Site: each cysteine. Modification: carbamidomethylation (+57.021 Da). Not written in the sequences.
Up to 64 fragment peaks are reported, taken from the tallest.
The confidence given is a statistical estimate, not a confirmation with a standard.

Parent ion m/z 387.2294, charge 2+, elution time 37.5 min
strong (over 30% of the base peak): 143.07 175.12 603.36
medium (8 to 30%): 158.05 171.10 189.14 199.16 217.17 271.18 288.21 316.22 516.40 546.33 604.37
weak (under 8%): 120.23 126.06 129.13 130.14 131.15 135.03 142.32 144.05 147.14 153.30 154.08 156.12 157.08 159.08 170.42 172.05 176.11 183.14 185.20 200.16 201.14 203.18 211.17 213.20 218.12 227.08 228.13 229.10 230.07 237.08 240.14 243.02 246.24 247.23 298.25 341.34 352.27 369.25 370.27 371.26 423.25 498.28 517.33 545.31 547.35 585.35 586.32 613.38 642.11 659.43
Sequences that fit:
#1 VADVITR	0.30
#2 GLSEVLR	0.25
#3 anything else	0.45
Peaks accounted for (best match): y1 = 175.12 | y5 = 603.36 | b2 = 171.10 | b5 = 498.28 | y1-NH3 = 158.05 | y5-H2O = 585.35 | y5-NH3 = 586.32 | a2 = 143.07 | y5 isotope = 604.37

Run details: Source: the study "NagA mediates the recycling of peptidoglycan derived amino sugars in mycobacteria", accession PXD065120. Source organism: Mycolicibacterium smegmatis. Sample details: material: whole cells; medium: Middlebrook 7H9; time: mid-exponential phase (OD600 0.8); genotype: wild type. enzyme=trypsin. Analysis was carried out on Orbitrap Fusion. Fragment m/z values are accurate only to about 0.5.